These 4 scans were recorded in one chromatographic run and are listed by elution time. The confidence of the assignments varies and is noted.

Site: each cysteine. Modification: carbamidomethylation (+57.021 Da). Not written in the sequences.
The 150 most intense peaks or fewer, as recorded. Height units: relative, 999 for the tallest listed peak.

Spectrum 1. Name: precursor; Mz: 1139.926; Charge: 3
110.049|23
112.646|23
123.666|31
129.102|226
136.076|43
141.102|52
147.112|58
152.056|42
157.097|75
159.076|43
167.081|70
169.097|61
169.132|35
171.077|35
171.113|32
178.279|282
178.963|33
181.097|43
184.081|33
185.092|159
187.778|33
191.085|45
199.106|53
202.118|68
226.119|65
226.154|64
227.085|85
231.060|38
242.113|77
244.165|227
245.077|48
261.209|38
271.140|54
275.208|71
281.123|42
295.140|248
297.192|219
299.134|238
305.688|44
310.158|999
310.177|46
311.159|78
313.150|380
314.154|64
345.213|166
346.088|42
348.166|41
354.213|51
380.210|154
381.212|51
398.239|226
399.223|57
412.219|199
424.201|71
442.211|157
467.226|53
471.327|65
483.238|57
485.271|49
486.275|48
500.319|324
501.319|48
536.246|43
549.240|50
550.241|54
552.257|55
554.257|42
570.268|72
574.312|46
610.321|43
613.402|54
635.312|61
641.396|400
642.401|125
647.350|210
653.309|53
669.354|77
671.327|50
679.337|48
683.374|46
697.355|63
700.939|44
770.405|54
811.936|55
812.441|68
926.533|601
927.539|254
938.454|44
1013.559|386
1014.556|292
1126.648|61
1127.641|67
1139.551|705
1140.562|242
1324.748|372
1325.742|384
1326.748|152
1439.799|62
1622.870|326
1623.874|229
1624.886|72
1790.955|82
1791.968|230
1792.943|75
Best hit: ASTPSQVNGITGAK[+226.0776]SPAPSNPTLSPSTPAKTPK via the M+2 peak (prob. 35%)
Neutral mass: 3416.756 Da (M+2 peak)
Peak labels: 147.112 is y1 +K; 244.165 is y2 +P; 345.213 is y3 +T; 641.396 is y6 +PAK; 926.533 is y9 +PST; 1013.559 is y10 +S; 1126.648 is y11 +L; 1324.748 is y13 +PT; 1622.870 is y16 +PSN; 811.936 is y16^2; 1790.955 is y18 +PA; 159.076 is b2 +AS; 671.327 is b7; 129.102 is y1-18; 226.154 is y2-18; 812.441 is y8-17; 242.113 is b3-18; 554.257 is b6-18; 938.454 is b10-17; 271.140 is int(VNG); 281.123 is int(PSN-18); 295.140 is int(PSQ-18); 297.192 is int(PAK); 299.134 is int(PSN); 313.150 is int(PSQ); 398.239 is int(TPAK); 399.223 is int(PTLS); 412.219 is int(PSQV); 467.226 is int(PAPSN); 483.238 is int(GAK[+226.0776]); 570.268 is int(GAK[+226.0776]S); 610.321 is int(PSNPTL); 314.154 is int(PSQ) iso1; 642.401 is y6 iso1; 927.539 is y9 iso1; 1014.556 is y10 iso1; 1325.742 is y13 iso1; 1326.748 is y13 iso2; 1623.874 is y16 iso1; 1624.886 is y16 iso2; 1791.968 is y18 iso1

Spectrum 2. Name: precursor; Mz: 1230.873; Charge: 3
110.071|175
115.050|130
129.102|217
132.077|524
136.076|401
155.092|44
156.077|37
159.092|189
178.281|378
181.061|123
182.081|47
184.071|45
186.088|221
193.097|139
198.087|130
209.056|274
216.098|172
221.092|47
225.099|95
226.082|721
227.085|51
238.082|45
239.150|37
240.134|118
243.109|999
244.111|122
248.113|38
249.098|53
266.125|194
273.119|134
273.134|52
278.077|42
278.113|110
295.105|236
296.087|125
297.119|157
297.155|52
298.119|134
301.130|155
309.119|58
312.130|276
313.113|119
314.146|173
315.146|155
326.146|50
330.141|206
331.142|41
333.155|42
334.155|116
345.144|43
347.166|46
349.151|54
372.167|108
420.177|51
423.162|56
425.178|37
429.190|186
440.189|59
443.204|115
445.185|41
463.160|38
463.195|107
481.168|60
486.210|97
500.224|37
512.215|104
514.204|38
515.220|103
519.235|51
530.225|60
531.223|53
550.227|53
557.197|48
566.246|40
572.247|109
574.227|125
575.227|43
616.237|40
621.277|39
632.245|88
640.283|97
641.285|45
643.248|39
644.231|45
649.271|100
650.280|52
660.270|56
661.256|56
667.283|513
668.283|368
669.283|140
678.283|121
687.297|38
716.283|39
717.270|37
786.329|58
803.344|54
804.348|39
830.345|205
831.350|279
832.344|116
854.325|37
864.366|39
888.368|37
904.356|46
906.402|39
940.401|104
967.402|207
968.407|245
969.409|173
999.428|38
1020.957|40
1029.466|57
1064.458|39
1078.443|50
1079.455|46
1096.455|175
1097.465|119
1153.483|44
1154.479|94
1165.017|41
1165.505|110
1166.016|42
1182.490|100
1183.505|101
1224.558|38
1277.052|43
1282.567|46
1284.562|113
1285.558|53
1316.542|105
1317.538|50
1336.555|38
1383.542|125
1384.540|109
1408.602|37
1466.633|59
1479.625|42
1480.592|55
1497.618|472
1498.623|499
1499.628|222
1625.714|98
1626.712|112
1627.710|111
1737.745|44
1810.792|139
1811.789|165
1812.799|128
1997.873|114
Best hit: NQSQGYNQWQQGQFWGQKPW[+31.9898]SQHYHQGYY (prob. 90%)
Calculated monoisotopic mass: 3689.5886 Da
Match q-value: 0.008
Neutral mass: 3689.597 Da
Peak labels: 182.081 is y1 +Y; 345.144 is y2 +Y; 530.225 is y4 +QG; 667.283 is y5 +H; 830.345 is y6 +Y; 967.402 is y7 +H; 1182.490 is y9 +SQ; 1497.618 is y11 +PW[+31.9898]; 1625.714 is y12 +K; 1810.792 is y14 +GQ; 1165.017 is y18^2; 243.109 is b2 +NQ; 330.141 is b3 +S; 515.220 is b5 +QG; 678.283 is b6 +Y; 512.215 is y4-18; 1078.443 is y8-17; 1383.542 is y10-17; 1480.592 is y11-17; 1284.562 is y20-17^2; 225.099 is b2-18; 226.082 is b2-17; 312.130 is b3-18; 313.113 is b3-17; 440.189 is b4-18; 660.270 is b6-18; 661.256 is b6-17; 186.088 is int(QG); 193.097 is int(GY-28); 198.087 is int(QS-18); 216.098 is int(QS); 221.092 is int(GY); 266.125 is int(QH); 273.119 is int(SQG); 273.134 is int(HY-28); 278.113 is int(YN); 301.130 is int(HY); 314.146 is int(QQG); 315.146 is int(QW); 333.155 is int(GQF); 334.155 is int(FW); 349.151 is int(QGY); 372.167 is int(WGQ); 429.190 is int(NQW); 443.204 is int(QWQ); 463.195 is int(QGYN); 486.210 is int(YHQG); 500.224 is int(WQQG); 519.235 is int(GQFW); 531.223 is int(PW[+31.9898]SQ); 566.246 is int(QHYH); 668.283 is int(PW[+31.9898]SQH); 110.071 is immonium H; 136.076 is immonium Y; 159.092 is immonium W; 227.085 is b2-17 iso1; 244.111 is b2 iso1; 331.142 is b3 iso1; 669.283 is int(PW[+31.9898]SQH) iso1; 968.407 is y7 iso1; 969.409 is y7 iso2; 1079.455 is y8-17 iso1; 1384.540 is y10-17 iso1; 1498.623 is y11 iso1; 1499.628 is y11 iso2; 1626.712 is y12 iso1; 1627.710 is y12 iso2; 1811.789 is y14 iso1; 1812.799 is y14 iso2

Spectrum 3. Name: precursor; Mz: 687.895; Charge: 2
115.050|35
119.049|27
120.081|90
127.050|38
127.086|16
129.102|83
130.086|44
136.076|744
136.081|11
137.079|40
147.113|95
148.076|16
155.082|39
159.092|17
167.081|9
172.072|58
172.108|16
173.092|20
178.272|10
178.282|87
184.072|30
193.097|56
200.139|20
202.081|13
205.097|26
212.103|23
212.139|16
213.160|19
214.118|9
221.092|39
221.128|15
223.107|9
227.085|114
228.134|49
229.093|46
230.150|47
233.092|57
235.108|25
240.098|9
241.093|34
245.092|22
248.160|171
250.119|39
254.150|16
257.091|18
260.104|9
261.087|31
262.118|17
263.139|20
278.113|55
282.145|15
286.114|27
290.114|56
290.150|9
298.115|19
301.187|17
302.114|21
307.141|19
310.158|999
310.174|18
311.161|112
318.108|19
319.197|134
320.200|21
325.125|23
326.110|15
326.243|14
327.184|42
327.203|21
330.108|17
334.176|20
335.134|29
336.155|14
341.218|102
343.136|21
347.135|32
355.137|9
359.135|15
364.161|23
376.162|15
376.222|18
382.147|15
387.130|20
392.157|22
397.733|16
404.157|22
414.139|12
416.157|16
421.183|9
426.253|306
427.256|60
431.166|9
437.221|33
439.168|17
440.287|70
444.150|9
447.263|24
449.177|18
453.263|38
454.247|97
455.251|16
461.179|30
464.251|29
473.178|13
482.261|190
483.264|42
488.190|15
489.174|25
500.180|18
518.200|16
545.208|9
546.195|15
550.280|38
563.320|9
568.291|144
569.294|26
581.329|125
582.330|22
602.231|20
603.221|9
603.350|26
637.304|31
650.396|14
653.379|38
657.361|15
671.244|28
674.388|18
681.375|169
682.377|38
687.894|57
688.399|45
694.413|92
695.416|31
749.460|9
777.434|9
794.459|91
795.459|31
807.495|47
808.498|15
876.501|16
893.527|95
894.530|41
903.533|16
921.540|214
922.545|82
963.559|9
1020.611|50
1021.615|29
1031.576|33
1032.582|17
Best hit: K[+226.0776]VNIIVYATK (prob. 90%)
Calculated monoisotopic mass: 1373.7741 Da
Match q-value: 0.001
Neutral mass: 1373.775 Da
Peak labels: 147.113 is y1 +K; 248.160 is y2 +T; 319.197 is y3 +A; 482.261 is y4 +Y; 581.329 is y5 +V; 694.413 is y6 +I; 807.495 is y7 +I; 921.540 is y8 +N; 1020.611 is y9 +V; 454.247 is b2 +K[+226.0776]V; 568.291 is b3 +N; 681.375 is b4 +I; 794.459 is b5 +I; 397.733 is b5^2; 893.527 is b6 +V; 447.263 is b6^2; 129.102 is y1-18; 130.086 is y1-17; 230.150 is y2-18; 301.187 is y3-18; 464.251 is y4-18; 563.320 is y5-18; 903.533 is y8-18; 437.221 is b2-17; 550.280 is b3-18; 777.434 is b5-17; 876.501 is b6-17; 327.184 is a1; 426.253 is a2; 653.379 is a4; 687.894 is p^2; 155.082 is int(AT-18); 173.092 is int(AT); 200.139 is int(NI-28); 213.160 is int(IV); 214.118 is int(VN); 228.134 is int(NI); 235.108 is int(YA); 263.139 is int(VY); 326.243 is int(IIV); 327.203 is int(VNI); 334.176 is int(VYA); 336.155 is int(YAT); 341.218 is int(NII); 376.222 is int(IVY); 440.287 is int(VNII); 136.076 is immonium Y; 137.079 is immonium Y iso1; 320.200 is y3 iso1; 427.256 is a2 iso1; 455.251 is b2 iso1; 483.264 is y4 iso1; 569.294 is b3 iso1; 582.330 is y5 iso1; 682.377 is b4 iso1; 688.399 is p^2 iso1; 695.416 is y6 iso1; 795.459 is b5 iso1; 808.498 is y7 iso1; 894.530 is b6 iso1; 922.545 is y8 iso1; 1021.615 is y9 iso1

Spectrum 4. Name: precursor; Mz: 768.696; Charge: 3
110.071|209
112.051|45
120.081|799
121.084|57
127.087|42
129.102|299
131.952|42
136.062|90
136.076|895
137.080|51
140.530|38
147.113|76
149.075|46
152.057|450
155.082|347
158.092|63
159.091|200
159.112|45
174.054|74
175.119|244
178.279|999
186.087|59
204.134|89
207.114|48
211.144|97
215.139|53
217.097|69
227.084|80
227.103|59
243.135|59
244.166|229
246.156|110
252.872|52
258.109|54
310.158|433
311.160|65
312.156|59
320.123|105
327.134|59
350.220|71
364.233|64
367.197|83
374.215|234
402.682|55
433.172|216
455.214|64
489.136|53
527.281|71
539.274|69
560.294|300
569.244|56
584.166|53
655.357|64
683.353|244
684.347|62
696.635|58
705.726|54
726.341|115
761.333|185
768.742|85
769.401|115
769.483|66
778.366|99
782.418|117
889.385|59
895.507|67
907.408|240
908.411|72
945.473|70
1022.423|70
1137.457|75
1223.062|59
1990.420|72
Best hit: FGDILHVINASDDEW[+31.9898]WQAR (prob. 90%)
Calculated monoisotopic mass: 2303.0607 Da
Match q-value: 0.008
Neutral mass: 2303.066 Da
Peak labels: 175.119 is y1 +R; 246.156 is y2 +A; 374.215 is y3 +Q; 560.294 is y4 +W; 778.366 is y5 +W[+31.9898]; 907.408 is y6 +E; 1022.423 is y7 +D; 1137.457 is y8 +D; 320.123 is b3 +FGD; 683.353 is b6 +ILH; 782.418 is b7 +V; 895.507 is b8 +I; 158.092 is y1-17; 761.333 is y5-17; 889.385 is y6-18; 655.357 is a6; 350.220 is int(LHV); 364.233 is int(ILH); 110.071 is immonium H; 120.081 is immonium F; 159.091 is immonium W; 121.084 is immonium F iso1; 908.411 is y6 iso1

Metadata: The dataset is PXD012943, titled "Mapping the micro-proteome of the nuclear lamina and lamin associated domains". The sample was prepared from Mus musculus. enzyme=trypsin. Instrument: LTQ Orbitrap, HCD.